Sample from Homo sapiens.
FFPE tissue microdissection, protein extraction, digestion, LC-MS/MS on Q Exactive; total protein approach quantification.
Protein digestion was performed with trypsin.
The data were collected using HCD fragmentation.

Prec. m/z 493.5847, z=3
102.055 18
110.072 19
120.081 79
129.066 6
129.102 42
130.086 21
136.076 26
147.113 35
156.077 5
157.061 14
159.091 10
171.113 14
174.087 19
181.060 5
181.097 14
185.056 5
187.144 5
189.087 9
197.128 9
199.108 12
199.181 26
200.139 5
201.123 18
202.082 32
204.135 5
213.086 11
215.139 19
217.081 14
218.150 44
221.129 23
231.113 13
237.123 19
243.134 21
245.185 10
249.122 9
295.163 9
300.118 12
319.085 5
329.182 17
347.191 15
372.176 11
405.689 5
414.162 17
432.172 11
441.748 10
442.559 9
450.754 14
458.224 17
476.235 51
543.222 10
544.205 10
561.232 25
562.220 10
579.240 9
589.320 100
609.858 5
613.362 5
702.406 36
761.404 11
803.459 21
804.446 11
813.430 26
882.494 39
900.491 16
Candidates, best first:
* NSETFPTILEEAK 99%
Elemental formula: C65H103N15O24; Monoisotopic mass: 1477.7300 Da; Error: +1.5 ppm; Share of listed intensity explained: 76%; Protein: Protein diaphanous homolog 1 (DIAPH1, O60610); Measured neutral mass: 1477.732 Da; Order not fixed by the main ion series: N1-S2, E3-T4
Identified fragments:
| m/z | ion |
|---|---|
| 147.11 | y1 |
| 218.15 | y2 |
| 347.19 | y3 |
| 476.24 | y4 |
| 589.32 | y5 |
| 295.16 | y5^2 |
| 702.41 | y6 |
| 803.46 | y7 |
| 450.75 | y8^2 |
| 202.08 | b2 |
| 432.17 | b4 |
| 579.24 | b5 |
| 129.10 | y1-18 |
| 130.09 | y1-17 |
| 200.14 | y2-18 |
| 201.12 | y2-17 |
| 329.18 | y3-18 |
| 458.22 | y4-18 |
| 882.49 | y8-18 |
| 441.75 | y8-18^2 |
| 185.06 | b2-17 |
| 414.16 | b4-18 |
| 561.23 | b5-18 |
| 562.22 | b5-17 |
| 174.09 | a2 |
| 171.11 | int(PT-28) |
| 181.10 | int(PT-18) |
| 187.14 | int(TI-28) |
| 189.09 | int(SE-28) |
| 197.13 | int(TI-18) |
| 199.11 | int(PT) |
| 215.14 | int(TI) |
| 217.08 | int(SE) |
| 221.13 | int(TF-28) |
| 231.11 | int(TF-18) |
| 243.13 | int(LE) |
| 249.12 | int(TF) |
| 372.18 | int(LEE) |
| 102.06 | immonium E |
| 120.08 | immonium F |